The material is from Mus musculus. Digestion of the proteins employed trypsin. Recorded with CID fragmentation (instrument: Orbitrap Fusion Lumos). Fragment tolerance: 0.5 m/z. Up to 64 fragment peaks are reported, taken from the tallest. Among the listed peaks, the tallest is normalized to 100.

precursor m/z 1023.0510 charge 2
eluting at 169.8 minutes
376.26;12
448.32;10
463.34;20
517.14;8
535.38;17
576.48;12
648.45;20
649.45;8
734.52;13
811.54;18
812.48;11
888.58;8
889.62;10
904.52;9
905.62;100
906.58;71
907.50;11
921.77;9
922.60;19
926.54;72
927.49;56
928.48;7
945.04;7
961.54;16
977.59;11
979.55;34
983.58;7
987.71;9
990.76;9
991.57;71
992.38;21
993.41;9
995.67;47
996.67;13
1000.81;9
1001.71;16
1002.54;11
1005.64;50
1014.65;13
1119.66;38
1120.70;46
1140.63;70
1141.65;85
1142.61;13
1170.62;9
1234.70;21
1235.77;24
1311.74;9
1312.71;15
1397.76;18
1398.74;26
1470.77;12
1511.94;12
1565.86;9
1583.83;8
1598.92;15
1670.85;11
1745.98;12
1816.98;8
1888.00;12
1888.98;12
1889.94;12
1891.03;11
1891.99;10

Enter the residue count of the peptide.
Number of residues: 15.

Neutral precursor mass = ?
Mass (neutral) 2044.087 Da, computed as (m/z − 1.00728) × 2.

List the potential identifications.
1. [TMT6plex]-AFSLYDVDGNGTISK[TMT6plex] (near certain, 99%)

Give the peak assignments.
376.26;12 y1
448.32;10 b2
463.34;20 y2
517.14;8 ?
535.38;17 b3
576.48;12 y3
648.45;20 b4
649.45;8 b4 13C
734.52;13 y5
811.54;18 b5
812.48;11 b5 13C
888.58;8 y7-NH3
889.62;10 ?
904.52;9 ?
905.62;100 y7
906.58;71 y7 13C
907.50;11 ?
921.77;9 ?
922.60;19 ?
926.54;72 b6
927.49;56 ?
928.48;7 ?
945.04;7 ?
961.54;16 ?
977.59;11 ?
979.55;34 ?
983.58;7 ?
987.71;9 ?
990.76;9 ?
991.57;71 ?
992.38;21 ?
993.41;9 ?
995.67;47 ?
996.67;13 ?
1000.81;9 ?
1001.71;16 ?
1002.54;11 ?
1005.64;50 ?
1014.65;13 ?
1119.66;38 y9
1120.70;46 ?
1140.63;70 b8
1141.65;85 ?
1142.61;13 ?
1170.62;9 ?
1234.70;21 y10
1235.77;24 ?
1311.74;9 b10
1312.71;15 ?
1397.76;18 y11
1398.74;26 ?
1470.77;12 ?
1511.94;12 ?
1565.86;9 b13-NH3
1583.83;8 ?
1598.92;15 ?
1670.85;11 ?
1745.98;12 ?
1816.98;8 ?
1888.00;12 ?
1888.98;12 ?
1889.94;12 ?
1891.03;11 ?
1891.99;10 ?

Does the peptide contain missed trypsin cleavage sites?
No missed cleavages.

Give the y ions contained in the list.
y1, y2, y3, y5, y7, y9, y10 and y11.

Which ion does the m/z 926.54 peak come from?
At m/z 926.54: b6, corresponding to the first 6 residues (AFSLYD), charge 1+.